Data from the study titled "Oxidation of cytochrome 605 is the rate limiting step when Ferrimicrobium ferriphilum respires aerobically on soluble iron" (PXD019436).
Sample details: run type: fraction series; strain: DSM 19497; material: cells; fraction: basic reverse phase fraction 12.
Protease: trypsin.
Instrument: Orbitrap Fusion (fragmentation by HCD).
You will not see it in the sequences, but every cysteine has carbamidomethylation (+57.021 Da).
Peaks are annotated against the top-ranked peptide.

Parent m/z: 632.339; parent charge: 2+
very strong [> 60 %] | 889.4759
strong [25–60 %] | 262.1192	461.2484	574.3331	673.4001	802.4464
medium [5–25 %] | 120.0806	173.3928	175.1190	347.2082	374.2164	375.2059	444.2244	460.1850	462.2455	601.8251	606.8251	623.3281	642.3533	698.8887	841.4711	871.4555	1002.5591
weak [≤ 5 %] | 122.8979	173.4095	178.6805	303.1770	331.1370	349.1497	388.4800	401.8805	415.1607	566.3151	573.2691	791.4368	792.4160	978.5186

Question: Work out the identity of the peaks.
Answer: 175.12 (y1); 303.18 (y2); 374.22 (y3); 461.25 (y4); 574.33 (y5); 673.40 (y6); 802.45 (y7); 889.48 (y8); 1002.56 (y9); 262.12 (b3); 375.21 (b4); 871.46 (y8-18); 566.32 (y10-18^2); 444.22 (b5-18); 573.27 (b6-18); 347.21 (a4); 623.33 (parent-18^2); 120.08 (F immonium)

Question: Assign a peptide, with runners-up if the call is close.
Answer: GGFLSEVISAQR
Confidence: 99%
Alternative assignments: nothing close